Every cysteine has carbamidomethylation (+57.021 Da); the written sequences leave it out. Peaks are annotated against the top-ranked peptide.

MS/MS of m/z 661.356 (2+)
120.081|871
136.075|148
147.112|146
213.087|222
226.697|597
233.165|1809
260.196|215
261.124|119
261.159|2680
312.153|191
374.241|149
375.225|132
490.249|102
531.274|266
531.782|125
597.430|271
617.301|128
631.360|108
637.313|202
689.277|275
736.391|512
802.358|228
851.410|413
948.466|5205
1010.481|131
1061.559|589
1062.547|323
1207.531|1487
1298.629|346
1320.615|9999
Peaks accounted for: 147.112 (y1) | 260.196 (y2) | 375.225 (y3) | 490.249 (y4) | 637.313 (y5) | 736.391 (y6) | 851.410 (y7) | 948.466 (y8) | 1061.559 (y9) | 531.274 (y9(2+)) | 261.159 (b2) | 374.241 (b3) | 233.165 (a2) | 213.087 (int(PD)) | 312.153 (int(PDV)) | 689.277 (int(PDVFDD)) | 120.081 (immonium F)
Suggested sequence: FLLPDVFDDLK
Confidence: 99%
Other possibilities: none found
Modified residues: none; Backbone bonds with an ion: 9 of 10; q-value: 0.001; Protein's organism: Homo sapiens; Order taken from the database: F1-L2

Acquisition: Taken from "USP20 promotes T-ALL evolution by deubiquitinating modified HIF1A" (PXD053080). Organism: Homo sapiens. The sample: material: cell lysate immunoprecipitate; genotype: USP20-Flag overexpression; treatment: control IgG pull-down. Digest: trypsin. These spectra were measured on Orbitrap Exploris 480. Processing: isotope clusters collapsed and converted to charge 1; other peaks left as measured.